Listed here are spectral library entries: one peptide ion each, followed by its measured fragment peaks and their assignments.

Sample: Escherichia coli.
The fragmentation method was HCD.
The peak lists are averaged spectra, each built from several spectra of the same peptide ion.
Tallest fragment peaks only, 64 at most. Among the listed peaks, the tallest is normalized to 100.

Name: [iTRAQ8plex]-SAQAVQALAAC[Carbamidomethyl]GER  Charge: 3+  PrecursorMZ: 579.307
101.07; 47 Q immonium
102.06; 27 E immonium
110.07; 56
133.04; 16 C(cam) immonium
136.08; 10
139.09; 22
141.09; 14
141.10; 17
143.10; 30
145.10; 38
145.11; 16
147.11; 26
149.12; 19
153.11; 14
157.10; 16
157.13; 15
158.08; 10
158.09; 13 y1-NH3+
159.09; 91
159.10; 13
161.11; 18
162.10; 11
163.10; 26
163.11; 31
165.12; 18
166.10; 52
172.11; 11
175.12; 77 y1+
199.11; 11
201.18; 91
203.18; 22
205.19; 25
213.09; 12
219.19; 80
221.20; 21
223.20; 22
228.14; 14
259.09; 54
261.10; 22
305.21; 30 tag ion
323.22; 27
331.69; 38
341.21; 18
344.16; 19 y3-NH3+
361.19; 18 y3+
374.23; 14
402.25; 39
440.28; 20
447.25; 26
451.32; 48
463.28; 28 b2+
522.35; 29
561.37; 33
562.35; 100
591.34; 77 b3+
592.26; 35 y5+
662.38; 100 b4+
663.29; 51 y6+
668.36; 14
716.87; 24
761.45; 29 b5+
776.38; 33 y7+
847.41; 36 y8+
975.47; 31 y9+
Confidence: high

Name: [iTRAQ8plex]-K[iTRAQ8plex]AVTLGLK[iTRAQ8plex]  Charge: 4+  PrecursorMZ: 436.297
102.06; 6
110.07; 85
129.10; 9
130.09; 5
136.08; 7
139.09; 15
141.09; 9
141.10; 11
143.10; 18
143.12; 28
145.10; 14
145.11; 14
147.11; 17
149.12; 14
153.11; 47
158.08; 10
158.09; 7
159.11; 5
160.09; 7
161.11; 9
162.10; 11
163.10; 23
163.11; 12
165.12; 21
166.10; 57
171.11; 6
175.02; 8
175.12; 24
187.15; 12
201.18; 58
203.19; 17
205.19; 21
215.12; 5
219.20; 45
221.20; 13
223.20; 17
259.10; 16
305.21; 26 tag ion
306.16; 10
323.22; 15
336.89; 12
368.76; 8
369.26; 89 b1++
390.78; 21
404.28; 13
404.78; 99 b2++
440.32; 19
440.82; 7
446.79; 6
450.32; 5
451.32; 100 y1+
454.31; 55 b3++
455.79; 7
482.83; 15
490.84; 6
495.83; 53 b4-H2O++
504.34; 7
504.84; 33 b4++
522.22; 9
561.38; 5 b5++
564.41; 8 y2+
573.27; 5
589.89; 17 b6++
621.43; 27 y3+
Confidence: high

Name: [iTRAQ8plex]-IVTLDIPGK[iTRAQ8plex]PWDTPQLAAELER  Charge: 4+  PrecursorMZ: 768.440
101.07; 24 Q immonium
102.06; 25 E immonium
104.05; 16
110.07; 64
130.07; 11
136.08; 49
139.09; 23
141.09; 16
141.10; 23
143.10; 26
145.10; 34
145.11; 16
147.11; 31
149.12; 20
155.08; 14
157.10; 13
159.09; 23 W immonium
161.11; 12
163.10; 18
163.11; 17
165.12; 14
166.10; 32
169.13; 11
175.12; 47 y1+
187.15; 12
197.13; 14
199.11; 22
201.13; 16
201.18; 76
203.19; 20
205.19; 23
215.14; 17
219.20; 70
221.20; 22
223.20; 24
226.12; 29
227.10; 33
229.12; 13
259.09; 22
305.21; 48 tag ion
323.22; 36
330.17; 17 internal TLD
390.30; 11 a1+
399.17; 14 internal PWD
417.25; 11 y3+
418.30; 87 b1+
440.28; 13
451.32; 51
517.37; 45 b2+
552.37; 18
587.39; 27 internal PGK[iTRAQ8plex]
600.41; 19 b3-H2O+
617.33; 23 y5+
618.42; 21 b3+
688.37; 38 y6+
773.50; 14 b9++
801.45; 30 y7+
846.53; 100 b5+
929.51; 12 y8+
959.62; 17 b6+
1026.57; 32 y9+
1056.58; 24 y16++
1127.61; 16 y10+
1525.78; 22 y13+
Confidence: high

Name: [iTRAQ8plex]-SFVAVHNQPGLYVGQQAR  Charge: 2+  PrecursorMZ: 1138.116
110.07; 23 H immonium
139.09; 7
141.10; 6
143.10; 8
143.11; 6
145.10; 13
145.11; 8
147.11; 11
149.12; 8
158.09; 6 y1-NH3+
163.11; 6
175.12; 30 y1+
201.18; 18
205.19; 7
219.20; 12
246.16; 7 y2+
252.11; 10 internal HN
268.17; 6 internal PGL
305.21; 11 tag ion
362.16; 6
364.25; 6 a1+
374.23; 29
380.17; 7 internal HNQ
392.25; 57 b1+
431.23; 6 internal PGLY
493.31; 7
511.32; 27 a2+
521.30; 22 b2-H2O+
530.30; 6 internal PGLYV
539.32; 60 b2+
542.27; 7 y5-NH3+
559.30; 23 y5+
610.39; 26 a3+
638.38; 78 b3+
658.37; 13 y6+
681.43; 10 a4+
708.42; 6
709.42; 100 b4+
780.50; 10 a5+
808.49; 60 b5+
821.43; 13 y7+
917.56; 8 a6+
945.55; 15 b6+
991.54; 8 y9+
1059.59; 19 b7+
1071.57; 12 y10-NH3+
1076.62; 6
1088.59; 77 y10+
1129.62; 16 precursor-NH3++
1187.66; 18 b8+
1199.63; 9 y11-NH3+
1216.66; 23 y11+
1313.68; 9 y12-NH3+
1330.70; 42 y12+
1450.74; 9 y13-NH3+
1467.76; 69 y13+
1566.83; 23 y14+
1637.87; 32 y15+
1736.94; 11 y16+
1884.01; 9 y17+
1885.01; 11 b15-NH3+
1954.03; 7
1971.06; 32
1973.99; 7
Confidence: high